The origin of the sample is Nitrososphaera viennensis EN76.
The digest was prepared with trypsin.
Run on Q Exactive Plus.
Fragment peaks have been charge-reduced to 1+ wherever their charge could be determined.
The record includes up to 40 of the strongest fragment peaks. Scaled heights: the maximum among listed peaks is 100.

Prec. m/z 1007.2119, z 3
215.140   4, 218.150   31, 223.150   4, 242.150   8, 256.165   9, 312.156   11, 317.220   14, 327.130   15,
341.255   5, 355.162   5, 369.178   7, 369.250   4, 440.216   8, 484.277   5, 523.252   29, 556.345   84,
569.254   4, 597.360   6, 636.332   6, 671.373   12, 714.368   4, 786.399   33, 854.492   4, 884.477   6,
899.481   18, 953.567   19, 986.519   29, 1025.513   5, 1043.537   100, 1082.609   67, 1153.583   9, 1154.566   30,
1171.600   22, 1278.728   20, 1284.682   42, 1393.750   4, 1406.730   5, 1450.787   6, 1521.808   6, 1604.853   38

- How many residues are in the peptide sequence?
  Length: 30 residues.

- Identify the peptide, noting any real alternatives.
  VVGIDLKEVEPVDGATILQGSIDDPAAVAK (0.99)

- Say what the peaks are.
  215.140 -> int(TI), 218.150 -> y2, 242.150 -> int(LQ), 256.165 -> b3, 312.156 -> int(PVD), 317.220 -> y3, 341.255 -> a4, 355.162 -> int(DPAA), 369.178 -> int(PVDG), 369.250 -> b4, 440.216 -> int(PVDGA), 484.277 -> b5, 556.345 -> y6, 597.360 -> b6, 671.373 -> y7, 786.399 -> y8, 854.492 -> b8, 899.481 -> y9, 953.567 -> b9, 986.519 -> y10, 1043.537 -> y11, 1082.609 -> b10, 1153.583 -> y12-H2O, 1154.566 -> y12-NH3, 1171.600 -> y12, 1278.728 -> b12, 1284.682 -> y13, 1393.750 -> b13, 1450.787 -> b14, 1521.808 -> b15, 1604.853 -> b16-H2O